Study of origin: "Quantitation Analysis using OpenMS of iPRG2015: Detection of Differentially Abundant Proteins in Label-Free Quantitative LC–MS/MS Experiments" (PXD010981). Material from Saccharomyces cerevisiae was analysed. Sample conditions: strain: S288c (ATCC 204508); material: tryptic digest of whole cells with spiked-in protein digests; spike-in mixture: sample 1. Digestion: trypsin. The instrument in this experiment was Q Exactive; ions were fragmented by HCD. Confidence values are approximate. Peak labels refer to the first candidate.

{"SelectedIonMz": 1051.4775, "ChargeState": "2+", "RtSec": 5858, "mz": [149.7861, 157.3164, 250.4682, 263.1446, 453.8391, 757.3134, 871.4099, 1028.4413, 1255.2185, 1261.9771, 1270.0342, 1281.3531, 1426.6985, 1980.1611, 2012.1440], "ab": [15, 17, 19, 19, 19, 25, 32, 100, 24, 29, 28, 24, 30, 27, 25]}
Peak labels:
757.3134	y6
1028.4413	y9
1426.6985	y13
Assignment: ASTSNSGAGDLIGTLGC[Carbamidomethyl]DMFK [60%]
Observed mass: 2100.940 Da